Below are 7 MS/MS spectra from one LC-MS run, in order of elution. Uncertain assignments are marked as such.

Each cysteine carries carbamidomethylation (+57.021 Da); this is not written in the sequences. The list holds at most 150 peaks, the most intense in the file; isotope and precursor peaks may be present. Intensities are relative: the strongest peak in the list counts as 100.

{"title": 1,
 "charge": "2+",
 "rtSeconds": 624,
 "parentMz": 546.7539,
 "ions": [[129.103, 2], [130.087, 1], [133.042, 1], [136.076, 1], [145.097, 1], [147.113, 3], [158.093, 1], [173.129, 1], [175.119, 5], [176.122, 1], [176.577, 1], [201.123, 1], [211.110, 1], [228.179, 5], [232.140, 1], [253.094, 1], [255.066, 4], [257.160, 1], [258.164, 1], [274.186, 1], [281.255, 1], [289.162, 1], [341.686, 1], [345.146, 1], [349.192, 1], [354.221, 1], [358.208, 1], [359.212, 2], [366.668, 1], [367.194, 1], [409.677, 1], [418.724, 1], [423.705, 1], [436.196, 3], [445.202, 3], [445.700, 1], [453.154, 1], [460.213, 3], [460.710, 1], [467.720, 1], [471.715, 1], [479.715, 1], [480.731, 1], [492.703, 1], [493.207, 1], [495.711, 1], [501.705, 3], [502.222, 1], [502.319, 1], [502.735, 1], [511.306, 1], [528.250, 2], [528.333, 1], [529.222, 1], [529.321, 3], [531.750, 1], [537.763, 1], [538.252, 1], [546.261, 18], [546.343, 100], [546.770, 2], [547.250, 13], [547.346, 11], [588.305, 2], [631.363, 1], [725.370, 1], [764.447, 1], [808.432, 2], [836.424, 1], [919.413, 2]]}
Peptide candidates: not identified
Neutral mass: 1091.493 Da

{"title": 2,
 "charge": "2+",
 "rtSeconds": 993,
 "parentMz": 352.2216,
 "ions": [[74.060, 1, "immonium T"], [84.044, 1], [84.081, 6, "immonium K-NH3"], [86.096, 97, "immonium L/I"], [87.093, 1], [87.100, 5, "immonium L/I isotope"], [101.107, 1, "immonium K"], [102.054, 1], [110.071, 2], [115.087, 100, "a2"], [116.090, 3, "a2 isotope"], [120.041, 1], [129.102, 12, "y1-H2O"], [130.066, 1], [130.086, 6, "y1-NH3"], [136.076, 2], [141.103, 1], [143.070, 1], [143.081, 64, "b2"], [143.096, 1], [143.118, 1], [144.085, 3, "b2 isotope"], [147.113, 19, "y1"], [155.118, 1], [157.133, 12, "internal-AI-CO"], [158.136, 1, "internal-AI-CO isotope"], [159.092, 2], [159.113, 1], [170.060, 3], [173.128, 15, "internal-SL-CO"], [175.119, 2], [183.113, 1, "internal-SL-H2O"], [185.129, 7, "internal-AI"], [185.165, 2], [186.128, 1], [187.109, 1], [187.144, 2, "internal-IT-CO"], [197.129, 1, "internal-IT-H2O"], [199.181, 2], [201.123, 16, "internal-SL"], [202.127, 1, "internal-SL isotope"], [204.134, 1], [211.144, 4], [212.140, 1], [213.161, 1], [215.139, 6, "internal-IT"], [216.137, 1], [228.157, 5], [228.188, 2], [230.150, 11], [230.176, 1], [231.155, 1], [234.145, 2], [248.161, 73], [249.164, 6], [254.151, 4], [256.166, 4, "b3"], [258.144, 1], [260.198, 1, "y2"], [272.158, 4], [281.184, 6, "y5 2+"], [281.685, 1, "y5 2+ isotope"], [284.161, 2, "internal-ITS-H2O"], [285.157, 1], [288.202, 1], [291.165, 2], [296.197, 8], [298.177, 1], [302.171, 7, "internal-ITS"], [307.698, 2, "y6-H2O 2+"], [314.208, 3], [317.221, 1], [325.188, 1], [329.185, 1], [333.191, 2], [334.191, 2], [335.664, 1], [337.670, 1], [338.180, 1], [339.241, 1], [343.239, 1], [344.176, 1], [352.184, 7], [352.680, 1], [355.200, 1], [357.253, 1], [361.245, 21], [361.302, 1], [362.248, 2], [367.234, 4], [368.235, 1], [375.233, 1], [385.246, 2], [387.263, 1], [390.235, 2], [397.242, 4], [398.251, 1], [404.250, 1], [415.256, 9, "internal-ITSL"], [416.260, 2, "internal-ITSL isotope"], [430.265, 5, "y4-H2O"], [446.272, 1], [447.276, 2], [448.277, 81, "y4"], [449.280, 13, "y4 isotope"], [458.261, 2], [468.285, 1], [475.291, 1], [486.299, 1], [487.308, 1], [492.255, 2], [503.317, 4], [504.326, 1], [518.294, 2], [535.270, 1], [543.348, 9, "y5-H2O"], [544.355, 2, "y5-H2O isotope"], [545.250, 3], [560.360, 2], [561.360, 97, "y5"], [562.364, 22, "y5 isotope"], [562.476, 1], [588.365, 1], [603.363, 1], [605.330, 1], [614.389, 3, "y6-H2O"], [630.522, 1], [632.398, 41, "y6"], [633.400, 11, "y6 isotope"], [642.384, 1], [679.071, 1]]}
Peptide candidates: {"AAITSLK": "very weak", "AAISTLK": "very weak"}
The peaks leave doubt about the order of one residue pair.
Neutral mass: 702.429 Da

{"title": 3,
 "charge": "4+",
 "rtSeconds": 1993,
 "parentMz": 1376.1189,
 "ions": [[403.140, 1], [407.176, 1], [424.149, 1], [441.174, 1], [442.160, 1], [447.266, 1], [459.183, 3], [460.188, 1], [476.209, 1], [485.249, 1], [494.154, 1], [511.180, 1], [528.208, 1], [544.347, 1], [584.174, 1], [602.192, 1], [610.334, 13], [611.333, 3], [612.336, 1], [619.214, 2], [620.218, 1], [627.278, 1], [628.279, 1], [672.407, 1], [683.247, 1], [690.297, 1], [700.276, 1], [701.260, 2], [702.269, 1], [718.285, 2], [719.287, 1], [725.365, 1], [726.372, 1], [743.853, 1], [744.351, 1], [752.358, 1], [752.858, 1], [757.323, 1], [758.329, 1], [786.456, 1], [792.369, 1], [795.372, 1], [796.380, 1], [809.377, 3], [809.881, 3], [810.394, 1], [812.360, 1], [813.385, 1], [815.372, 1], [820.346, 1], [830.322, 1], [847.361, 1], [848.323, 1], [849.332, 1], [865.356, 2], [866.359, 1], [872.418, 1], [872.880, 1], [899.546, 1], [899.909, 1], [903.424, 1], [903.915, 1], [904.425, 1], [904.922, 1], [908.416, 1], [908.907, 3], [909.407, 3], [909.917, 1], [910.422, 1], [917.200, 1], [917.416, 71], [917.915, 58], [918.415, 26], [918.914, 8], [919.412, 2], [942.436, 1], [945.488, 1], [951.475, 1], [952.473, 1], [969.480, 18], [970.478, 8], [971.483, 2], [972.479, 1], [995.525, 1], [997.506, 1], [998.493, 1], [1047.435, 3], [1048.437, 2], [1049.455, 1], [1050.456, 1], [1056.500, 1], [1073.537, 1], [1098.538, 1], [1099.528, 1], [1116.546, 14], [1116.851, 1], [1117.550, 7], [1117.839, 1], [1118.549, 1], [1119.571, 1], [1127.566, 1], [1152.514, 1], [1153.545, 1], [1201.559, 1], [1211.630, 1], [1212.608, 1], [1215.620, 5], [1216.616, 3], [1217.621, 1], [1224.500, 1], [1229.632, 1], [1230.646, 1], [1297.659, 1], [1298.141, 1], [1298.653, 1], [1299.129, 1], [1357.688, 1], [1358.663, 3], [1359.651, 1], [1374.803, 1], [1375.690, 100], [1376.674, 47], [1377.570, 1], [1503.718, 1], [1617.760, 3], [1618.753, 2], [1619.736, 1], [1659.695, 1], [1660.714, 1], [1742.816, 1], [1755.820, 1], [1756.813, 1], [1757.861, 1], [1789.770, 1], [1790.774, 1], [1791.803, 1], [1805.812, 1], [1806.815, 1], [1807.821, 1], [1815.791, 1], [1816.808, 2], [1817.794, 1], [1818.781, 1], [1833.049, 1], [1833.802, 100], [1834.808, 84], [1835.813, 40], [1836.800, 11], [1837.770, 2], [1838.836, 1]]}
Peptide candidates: unassigned
Neutral mass: 5500.446 Da

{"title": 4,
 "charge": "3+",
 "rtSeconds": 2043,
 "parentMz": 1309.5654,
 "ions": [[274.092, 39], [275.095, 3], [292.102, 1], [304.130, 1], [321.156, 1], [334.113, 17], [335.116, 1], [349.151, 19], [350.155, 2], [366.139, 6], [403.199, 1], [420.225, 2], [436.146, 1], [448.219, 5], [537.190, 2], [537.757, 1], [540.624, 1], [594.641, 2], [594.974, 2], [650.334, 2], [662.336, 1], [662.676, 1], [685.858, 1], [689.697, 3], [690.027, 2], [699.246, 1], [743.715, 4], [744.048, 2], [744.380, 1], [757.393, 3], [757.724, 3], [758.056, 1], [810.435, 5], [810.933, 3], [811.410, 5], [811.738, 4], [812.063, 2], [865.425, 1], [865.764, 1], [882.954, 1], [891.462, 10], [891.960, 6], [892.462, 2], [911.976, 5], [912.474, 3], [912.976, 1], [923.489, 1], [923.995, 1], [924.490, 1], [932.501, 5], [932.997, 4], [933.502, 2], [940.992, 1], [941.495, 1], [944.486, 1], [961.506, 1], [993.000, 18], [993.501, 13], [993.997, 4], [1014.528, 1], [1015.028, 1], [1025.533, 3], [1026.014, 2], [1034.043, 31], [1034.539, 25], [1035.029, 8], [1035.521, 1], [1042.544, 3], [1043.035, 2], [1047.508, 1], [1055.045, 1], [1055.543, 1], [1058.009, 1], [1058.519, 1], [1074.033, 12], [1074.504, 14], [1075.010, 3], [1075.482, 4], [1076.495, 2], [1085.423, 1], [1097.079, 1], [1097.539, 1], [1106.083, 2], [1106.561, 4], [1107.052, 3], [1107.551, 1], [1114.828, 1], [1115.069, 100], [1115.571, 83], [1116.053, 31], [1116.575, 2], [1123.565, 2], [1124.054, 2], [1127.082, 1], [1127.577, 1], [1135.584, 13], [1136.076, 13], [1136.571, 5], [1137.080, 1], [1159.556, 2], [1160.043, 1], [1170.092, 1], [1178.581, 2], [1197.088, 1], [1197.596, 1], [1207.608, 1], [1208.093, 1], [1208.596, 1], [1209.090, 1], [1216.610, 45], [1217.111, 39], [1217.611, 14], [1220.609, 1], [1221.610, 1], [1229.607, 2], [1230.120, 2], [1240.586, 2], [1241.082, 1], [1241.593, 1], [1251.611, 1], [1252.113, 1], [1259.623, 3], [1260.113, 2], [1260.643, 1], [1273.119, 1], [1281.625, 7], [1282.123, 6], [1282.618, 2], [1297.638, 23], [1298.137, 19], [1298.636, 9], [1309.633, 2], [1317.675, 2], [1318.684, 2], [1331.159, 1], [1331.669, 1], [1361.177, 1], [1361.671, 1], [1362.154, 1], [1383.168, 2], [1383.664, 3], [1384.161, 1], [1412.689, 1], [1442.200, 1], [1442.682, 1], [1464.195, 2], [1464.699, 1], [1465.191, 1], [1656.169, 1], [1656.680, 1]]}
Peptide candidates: not identified
Neutral mass: 3925.674 Da

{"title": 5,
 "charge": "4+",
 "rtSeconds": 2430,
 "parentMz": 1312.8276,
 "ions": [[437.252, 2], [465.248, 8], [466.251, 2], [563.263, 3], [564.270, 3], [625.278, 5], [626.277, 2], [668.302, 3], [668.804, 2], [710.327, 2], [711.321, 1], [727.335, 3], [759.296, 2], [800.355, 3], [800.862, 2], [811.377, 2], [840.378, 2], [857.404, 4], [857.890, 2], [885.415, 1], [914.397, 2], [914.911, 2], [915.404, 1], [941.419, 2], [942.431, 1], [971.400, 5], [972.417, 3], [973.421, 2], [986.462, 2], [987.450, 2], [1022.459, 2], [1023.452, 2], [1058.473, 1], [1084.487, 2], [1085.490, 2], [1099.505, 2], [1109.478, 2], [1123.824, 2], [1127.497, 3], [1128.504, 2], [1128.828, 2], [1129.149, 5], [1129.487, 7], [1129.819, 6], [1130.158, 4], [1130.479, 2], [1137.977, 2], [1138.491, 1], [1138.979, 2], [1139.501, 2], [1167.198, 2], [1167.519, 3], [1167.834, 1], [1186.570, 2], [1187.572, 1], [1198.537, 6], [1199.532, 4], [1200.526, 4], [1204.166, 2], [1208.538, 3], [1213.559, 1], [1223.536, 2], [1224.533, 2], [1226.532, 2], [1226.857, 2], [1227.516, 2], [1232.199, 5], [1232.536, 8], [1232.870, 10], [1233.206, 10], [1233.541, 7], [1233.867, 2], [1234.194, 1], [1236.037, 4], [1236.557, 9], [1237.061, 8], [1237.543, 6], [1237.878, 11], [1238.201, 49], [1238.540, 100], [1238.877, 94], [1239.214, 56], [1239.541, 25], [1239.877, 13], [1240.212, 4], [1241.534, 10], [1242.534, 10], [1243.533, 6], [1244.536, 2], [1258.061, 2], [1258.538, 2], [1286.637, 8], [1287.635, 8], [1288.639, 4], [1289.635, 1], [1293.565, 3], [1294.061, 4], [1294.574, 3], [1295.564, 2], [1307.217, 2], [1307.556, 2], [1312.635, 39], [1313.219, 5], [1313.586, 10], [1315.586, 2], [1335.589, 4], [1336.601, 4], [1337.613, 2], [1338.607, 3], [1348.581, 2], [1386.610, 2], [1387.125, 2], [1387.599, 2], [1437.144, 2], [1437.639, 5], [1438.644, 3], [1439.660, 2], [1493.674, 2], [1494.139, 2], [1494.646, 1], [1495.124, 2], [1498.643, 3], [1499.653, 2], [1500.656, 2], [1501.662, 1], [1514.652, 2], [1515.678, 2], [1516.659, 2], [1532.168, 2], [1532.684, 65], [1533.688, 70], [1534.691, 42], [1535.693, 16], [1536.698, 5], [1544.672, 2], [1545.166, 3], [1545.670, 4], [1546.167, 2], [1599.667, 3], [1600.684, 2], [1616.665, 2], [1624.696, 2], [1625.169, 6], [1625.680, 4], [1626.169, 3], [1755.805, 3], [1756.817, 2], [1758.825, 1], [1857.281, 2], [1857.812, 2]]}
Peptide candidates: unidentified
Neutral mass: 5247.281 Da

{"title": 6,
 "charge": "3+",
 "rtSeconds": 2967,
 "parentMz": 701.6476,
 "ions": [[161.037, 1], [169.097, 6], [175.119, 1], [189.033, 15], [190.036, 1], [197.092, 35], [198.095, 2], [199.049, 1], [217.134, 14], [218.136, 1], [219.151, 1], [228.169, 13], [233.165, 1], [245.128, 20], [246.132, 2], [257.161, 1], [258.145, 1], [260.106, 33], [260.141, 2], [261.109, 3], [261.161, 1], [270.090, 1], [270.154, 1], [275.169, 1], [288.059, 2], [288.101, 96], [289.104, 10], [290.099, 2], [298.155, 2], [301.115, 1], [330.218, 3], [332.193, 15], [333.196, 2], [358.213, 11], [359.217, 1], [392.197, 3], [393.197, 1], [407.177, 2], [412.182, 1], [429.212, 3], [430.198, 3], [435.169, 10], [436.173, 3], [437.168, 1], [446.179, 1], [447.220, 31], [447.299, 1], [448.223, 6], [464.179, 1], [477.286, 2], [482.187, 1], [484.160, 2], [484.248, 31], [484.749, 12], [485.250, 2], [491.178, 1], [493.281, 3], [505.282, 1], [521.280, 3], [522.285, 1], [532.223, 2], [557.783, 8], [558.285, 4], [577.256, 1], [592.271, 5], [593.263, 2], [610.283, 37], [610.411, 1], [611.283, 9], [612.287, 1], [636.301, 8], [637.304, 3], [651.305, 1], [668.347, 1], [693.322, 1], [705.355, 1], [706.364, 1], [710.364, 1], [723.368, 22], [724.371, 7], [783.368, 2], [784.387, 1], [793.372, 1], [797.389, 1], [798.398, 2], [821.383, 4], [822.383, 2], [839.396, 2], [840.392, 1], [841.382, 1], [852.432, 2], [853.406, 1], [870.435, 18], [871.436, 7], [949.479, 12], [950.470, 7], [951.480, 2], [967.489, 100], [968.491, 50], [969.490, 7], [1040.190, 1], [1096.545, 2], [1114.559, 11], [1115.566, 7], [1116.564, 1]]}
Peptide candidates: no peptide assigned
Neutral mass: 2101.921 Da

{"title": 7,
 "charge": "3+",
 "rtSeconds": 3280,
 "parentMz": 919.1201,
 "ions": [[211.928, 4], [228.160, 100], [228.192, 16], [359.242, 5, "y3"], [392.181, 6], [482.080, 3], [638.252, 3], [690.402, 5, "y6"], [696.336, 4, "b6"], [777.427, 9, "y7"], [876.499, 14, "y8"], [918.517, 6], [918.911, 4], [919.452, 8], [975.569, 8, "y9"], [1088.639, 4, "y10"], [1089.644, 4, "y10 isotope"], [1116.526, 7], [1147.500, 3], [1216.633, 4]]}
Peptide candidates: {"LNPDQQTCSPYESFIVVSMLSAIR": "strong"}
Bonds covered: 7 of 23
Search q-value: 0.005
Neutral mass: 2754.338 Da

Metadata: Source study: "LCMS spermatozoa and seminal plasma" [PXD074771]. Material from Equus caballus was analysed. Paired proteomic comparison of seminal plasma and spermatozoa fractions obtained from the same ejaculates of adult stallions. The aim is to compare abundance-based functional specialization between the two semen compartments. Sample details: material: seminal plasma. Proteolysis: trypsin. The measurements used Q Exactive HF as the mass spectrometer and HCD for fragmentation.